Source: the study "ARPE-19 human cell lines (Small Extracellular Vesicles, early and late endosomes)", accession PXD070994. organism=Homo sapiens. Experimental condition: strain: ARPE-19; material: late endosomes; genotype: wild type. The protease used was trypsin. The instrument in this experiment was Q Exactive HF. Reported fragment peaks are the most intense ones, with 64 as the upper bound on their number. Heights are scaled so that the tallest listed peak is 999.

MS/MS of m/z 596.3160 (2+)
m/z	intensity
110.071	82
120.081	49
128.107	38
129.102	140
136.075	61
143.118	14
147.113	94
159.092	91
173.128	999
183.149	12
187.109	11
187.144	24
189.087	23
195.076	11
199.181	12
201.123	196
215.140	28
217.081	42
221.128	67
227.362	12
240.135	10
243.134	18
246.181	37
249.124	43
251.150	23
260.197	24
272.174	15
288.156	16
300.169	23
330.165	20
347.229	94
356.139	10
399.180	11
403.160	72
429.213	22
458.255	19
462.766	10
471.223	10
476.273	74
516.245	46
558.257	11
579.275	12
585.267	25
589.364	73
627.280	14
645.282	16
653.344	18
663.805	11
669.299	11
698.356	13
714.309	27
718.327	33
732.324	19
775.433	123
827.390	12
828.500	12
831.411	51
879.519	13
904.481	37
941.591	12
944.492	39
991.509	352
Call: TVSEWLESIK
Match confidence: firm, 99%
Modifications: none
Elemental formula: C54H86N12O18
Calculated mass: 1190.6183 Da
Bond coverage: 7 of 9
Protein: Ephrin type-A receptor 2 (EPHA2, P29317)
Position in protein: 908-917
Measured neutral mass: 1190.617 Da
Residues the ladder does not order: T1-V2, W5-L6
Peak assignments: y1-H2O 129.102, y1 147.113, W immonium 159.092, a2 173.128, internal-VS 187.109, internal-SE-CO 189.087, b2 201.123, internal-LE-CO 215.140, internal-SE 217.081, internal-LE 243.134, y2 260.197, internal-WL-CO 272.174, b3 288.156, internal-WL 300.169, internal-LES 330.165, y3 347.229, internal-SEW 403.160, internal-EWL 429.213, y4 476.273, internal-SEWL 516.245, internal-EWLE 558.257, b5-H2O 585.267, b6-H2O 698.356, y6 775.433, b7-H2O 827.390, y7 904.481, y8 991.509